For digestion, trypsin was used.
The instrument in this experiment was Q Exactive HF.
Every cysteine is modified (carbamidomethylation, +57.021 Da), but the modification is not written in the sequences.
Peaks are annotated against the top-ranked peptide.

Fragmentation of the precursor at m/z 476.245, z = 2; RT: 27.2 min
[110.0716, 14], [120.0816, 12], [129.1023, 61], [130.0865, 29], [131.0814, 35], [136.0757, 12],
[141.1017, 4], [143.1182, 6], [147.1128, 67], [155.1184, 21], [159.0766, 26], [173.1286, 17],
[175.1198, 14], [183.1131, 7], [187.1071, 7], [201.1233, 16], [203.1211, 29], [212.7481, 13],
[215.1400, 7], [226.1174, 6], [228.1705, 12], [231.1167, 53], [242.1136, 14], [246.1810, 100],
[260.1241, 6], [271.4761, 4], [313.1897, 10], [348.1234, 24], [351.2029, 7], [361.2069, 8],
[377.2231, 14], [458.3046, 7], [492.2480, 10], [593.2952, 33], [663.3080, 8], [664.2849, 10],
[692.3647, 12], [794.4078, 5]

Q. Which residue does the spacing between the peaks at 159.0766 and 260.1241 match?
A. Here the gap is 101.0475, a match for threonine (T) with its residue mass of 101.0477.

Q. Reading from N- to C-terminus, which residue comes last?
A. Lysine [K].

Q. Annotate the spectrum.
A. y1 +K 147.1128; y2 +V 246.1810; y3 +D 361.2069; y4 +M 492.2480; y5 +T 593.2952; y6 +V 692.3647; b2 +TG 159.0766; b3 +T 260.1241; y1-H2O 129.1023; y1-NH3 130.0865; y2-H2O 228.1705; b3-H2O 242.1136; a2 131.0814; TV-CO internal 173.1286; TV-H2O internal 183.1131; TV internal 201.1233; TMD internal 348.1234

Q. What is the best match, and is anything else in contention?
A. TGTVTMDVK (confidence 99%)

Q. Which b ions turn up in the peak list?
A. b2 and b3.

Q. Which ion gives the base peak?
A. m/z 246.1810 is y2: the last 2 residues (VK), charge 1+.

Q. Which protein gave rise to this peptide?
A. Large ribosomal subunit protein uL1 (rplA, P66091, Staphylococcus aureus), residues 142 to 150.

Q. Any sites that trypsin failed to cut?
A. There are none.